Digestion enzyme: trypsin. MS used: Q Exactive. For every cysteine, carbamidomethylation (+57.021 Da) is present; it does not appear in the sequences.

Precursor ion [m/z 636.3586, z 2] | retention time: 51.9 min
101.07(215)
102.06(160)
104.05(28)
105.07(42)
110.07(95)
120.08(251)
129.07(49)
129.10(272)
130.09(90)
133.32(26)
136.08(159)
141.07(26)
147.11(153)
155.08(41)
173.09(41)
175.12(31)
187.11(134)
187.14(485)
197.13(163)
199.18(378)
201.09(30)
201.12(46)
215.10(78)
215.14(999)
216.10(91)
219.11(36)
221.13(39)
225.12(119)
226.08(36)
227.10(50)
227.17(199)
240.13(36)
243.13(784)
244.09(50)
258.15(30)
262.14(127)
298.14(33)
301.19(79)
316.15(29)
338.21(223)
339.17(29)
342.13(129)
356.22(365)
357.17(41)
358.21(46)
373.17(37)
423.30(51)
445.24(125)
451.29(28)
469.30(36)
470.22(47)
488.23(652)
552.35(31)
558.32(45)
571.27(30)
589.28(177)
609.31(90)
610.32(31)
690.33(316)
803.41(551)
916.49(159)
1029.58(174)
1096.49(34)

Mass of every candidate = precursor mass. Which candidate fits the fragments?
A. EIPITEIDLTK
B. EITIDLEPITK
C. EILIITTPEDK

EILIITTPEDK (C). Matched b and y ions: 3 for A, 3 for B and 11 for C.

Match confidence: firm
Assigned peaks:
102.06 → a1
129.10 → y1-H2O
130.09 → y1-NH3
147.11 → y1
199.18 → internal IL-CO
215.14 → a2
225.12 → b2-H2O
227.10 → internal PE
227.17 → internal IL
243.13 → b2
262.14 → y2
338.21 → b3-H2O
342.13 → internal PED
356.22 → b3
373.17 → y3-H2O
451.29 → b4-H2O
469.30 → b4
470.22 → y4-H2O
488.23 → y4
571.27 → y5-H2O
589.28 → y5
690.33 → y6
803.41 → y7
916.49 → y8
1029.58 → y9
Probably mixed in: QDLVYEKEDLLISGPGK/3 at m/z 635.34, with b2 244.09, y3 301.19, b3 357.17, y4 358.21, y5 445.24, y6 558.32